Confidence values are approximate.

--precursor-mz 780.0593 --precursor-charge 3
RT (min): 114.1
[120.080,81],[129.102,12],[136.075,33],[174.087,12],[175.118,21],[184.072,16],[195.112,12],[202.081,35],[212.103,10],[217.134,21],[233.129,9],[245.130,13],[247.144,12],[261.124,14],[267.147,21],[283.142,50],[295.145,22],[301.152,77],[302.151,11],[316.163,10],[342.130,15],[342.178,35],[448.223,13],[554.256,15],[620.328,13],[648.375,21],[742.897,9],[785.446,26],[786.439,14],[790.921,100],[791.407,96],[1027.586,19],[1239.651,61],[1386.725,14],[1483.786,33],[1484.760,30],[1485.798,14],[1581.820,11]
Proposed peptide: NSVFFYPPFPDEIHGVFAVR
Confidence in the match: 0.99
Next best: none close
Modified residues: none; Chemical formula: C114H156N26O28; Intensity explained: 72%; Protein match: Arylsulfatase A (Arsa, F7FF93); Position in protein: 371-390; Observed mass: 2337.156 Da; Residues whose order the peaks leave open: N1-S2, F5-Y6, P10-D11, E12-I13, G15-V19
Fragment matches: 175.118 is y1, 648.375 is y6, 785.446 is y7, 1027.586 is y9, 1239.651 is y11, 620.328 is y11++, 1386.725 is y12, 1483.786 is y13, 790.921 is y14++, 202.081 is b2, 301.152 is b3, 448.223 is b4, 184.072 is b2-H2O, 283.142 is b3-H2O, 174.087 is a2, 195.112 is int PP, 217.134 is int PF-CO, 233.129 is int YP-CO, 245.130 is int PF, 247.144 is int VF, 261.124 is int YP, 295.145 is int FF, 342.130 is int PDE, 120.080 is imm(F), 136.075 is imm(Y)

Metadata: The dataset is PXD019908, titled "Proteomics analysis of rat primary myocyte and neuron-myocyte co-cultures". The sample comes from Rattus norvegicus. The protease here was trypsin. MS instrument: Q Exactive.